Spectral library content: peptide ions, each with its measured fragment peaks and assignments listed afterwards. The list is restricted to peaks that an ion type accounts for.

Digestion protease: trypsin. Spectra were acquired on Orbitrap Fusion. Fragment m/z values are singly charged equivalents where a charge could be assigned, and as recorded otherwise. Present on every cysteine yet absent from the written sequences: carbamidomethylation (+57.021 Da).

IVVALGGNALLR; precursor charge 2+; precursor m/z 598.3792
(143.117 | 9) = int(VA-CO)
(171.112 | 11) = int(VA)
(175.118 | 20) = y1
(185.165 | 91) = a2
(213.160 | 90) = b2
(270.180 | 18) = int(VVA)
(284.198 | 10) = int(VAL)
(312.227 | 21) = b3
(383.267 | 17) = b4
(643.382 | 15) = y6
(700.409 | 100) = y7
(813.493 | 53) = y8
(884.535 | 42) = y9
(983.600 | 51) = y10
Assignment confidence: 0.99

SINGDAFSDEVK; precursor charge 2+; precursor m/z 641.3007
(120.081 | 6) = F immonium
(129.102 | 22) = y1-H2O
(130.086 | 4) = y1-NH3
(147.113 | 14) = y1
(173.128 | 100) = a2
(201.123 | 22) = b2
(246.182 | 4) = y2
(577.280 | 9) = y5
(724.352 | 6) = y6
(967.421 | 9) = y9
(1081.464 | 14) = y10
Assignment confidence: 0.99